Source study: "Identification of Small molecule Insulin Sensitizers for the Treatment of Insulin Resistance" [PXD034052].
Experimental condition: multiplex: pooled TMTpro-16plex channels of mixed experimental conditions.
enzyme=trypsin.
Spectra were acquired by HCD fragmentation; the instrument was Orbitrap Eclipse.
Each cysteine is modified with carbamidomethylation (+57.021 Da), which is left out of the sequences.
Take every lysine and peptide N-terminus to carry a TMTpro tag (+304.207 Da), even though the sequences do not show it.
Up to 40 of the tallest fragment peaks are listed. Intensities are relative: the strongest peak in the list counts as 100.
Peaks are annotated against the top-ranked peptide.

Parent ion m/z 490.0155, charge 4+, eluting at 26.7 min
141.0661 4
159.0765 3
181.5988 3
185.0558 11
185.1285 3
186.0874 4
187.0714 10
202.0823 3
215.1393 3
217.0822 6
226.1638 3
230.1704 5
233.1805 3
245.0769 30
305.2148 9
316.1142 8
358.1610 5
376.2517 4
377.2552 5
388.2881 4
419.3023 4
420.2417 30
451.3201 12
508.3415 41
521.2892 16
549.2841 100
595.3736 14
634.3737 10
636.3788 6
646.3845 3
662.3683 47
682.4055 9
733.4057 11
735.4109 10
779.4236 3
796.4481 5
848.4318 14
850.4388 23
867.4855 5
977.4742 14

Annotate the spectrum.
int. AD-CO (159.0765) | int. LA (185.1285) | int. AN (186.0874) | int. AD (187.0714) | int. NS (202.0823) | int. DE-CO (217.0822) | y1²⁺ (226.1638) | int. DE (245.0769) | intact tag (305.2148) | int. ADE (316.1142) | int. DEI (358.1610) | b1 (420.2417) | y1 (451.3201) | y2 (508.3415) | a2 (521.2892) | b2 (549.2841) | y3 (595.3736) | a3 (634.3737) | b3 (662.3683) | y4 (682.4055) | b4 (733.4057) | y5-NH3 (779.4236) | y5 (796.4481) | b5 (848.4318) | y6 (867.4855) | b6 (977.4742)

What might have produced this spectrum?
1. DELADEIANSSGK (prob. 0.99)